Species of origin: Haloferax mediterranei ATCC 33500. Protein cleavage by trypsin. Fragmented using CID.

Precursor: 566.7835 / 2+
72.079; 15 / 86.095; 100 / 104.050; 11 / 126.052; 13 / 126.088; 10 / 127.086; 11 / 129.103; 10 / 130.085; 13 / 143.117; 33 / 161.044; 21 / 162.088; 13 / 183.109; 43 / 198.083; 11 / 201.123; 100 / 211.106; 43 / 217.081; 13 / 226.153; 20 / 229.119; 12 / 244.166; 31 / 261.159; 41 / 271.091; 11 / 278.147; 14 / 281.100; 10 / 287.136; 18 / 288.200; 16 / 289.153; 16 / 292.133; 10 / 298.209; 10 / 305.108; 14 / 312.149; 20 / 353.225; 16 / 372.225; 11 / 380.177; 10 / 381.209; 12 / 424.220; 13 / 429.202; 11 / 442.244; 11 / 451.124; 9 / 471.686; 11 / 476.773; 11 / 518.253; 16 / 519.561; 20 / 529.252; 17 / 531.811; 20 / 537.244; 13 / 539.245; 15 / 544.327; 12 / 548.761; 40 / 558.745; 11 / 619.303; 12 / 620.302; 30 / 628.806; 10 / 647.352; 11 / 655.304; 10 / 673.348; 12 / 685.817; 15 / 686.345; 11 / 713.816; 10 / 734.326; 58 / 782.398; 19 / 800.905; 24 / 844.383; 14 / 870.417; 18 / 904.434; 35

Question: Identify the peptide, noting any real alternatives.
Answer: EVGLDTDDLR, almost certain, 99%

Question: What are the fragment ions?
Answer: 72.079: imm V, 86.095: imm L/I, 201.123: a2, 211.106: b2-H2O, 229.119: b2, 288.200: y2, 381.209: b4-H2O, 424.220: y7++, 518.253: y4, 619.303: y5, 734.326: y6, 904.434: y8

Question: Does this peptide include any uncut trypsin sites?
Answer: Missed sites: 0.

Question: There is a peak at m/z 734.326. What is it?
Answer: The signal at m/z 734.326 corresponds to y6, namely the last 6 residues (DTDDLR), charge 1+.

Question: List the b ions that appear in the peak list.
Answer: b2.